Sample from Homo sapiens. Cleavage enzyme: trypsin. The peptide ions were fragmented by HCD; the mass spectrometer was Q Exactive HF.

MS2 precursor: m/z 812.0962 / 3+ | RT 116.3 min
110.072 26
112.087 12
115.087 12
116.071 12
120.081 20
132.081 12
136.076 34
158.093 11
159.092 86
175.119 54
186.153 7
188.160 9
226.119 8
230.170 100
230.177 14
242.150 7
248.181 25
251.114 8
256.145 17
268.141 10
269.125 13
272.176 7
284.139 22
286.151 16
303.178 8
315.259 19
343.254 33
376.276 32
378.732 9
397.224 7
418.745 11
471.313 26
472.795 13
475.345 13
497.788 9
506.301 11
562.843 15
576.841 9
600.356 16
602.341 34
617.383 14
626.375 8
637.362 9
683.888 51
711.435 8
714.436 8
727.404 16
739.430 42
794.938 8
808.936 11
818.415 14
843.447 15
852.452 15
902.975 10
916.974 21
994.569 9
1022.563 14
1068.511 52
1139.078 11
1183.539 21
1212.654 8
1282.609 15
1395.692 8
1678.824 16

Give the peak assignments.
cleaved tag 230.170; W immonium 159.092; y1 175.119; y8 1068.511; b9++ 683.888; b4-NH3 739.430; y4 602.341; Y immonium 136.076; b1 343.254; b2 471.313; int. PW 284.139; y9 1183.539; b13++ 916.974; a1 315.259; int. PW-CO 256.145; b10++ 727.404; b3 600.356; y2-NH3 286.151; y13 1678.824; y10 1282.609; b12-H2O++ 843.447; b12++ 852.452; y6 818.415; b6-NH3 1022.563; R-NH3 immonium 112.087; y1-NH3 158.093; b11++ 808.936; b5-NH3++ 418.745; b7++ 576.841; b4++ 378.732; y11 1395.692; b8++ 626.375; y2 303.178; int. PWL 397.224; int. LQ 242.150

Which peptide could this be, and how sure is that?
[+229.1629]-LQERPWLVDSYSEWLQR [99%]

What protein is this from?
4'-phosphopantetheine phosphatase (PANK4, Q9NVE7), residues 593 to 609.

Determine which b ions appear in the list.
b1, b2, b3, b4, b7, b8, b9, b10, b11, b12 and b13.

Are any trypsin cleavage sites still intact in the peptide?
No missed sites.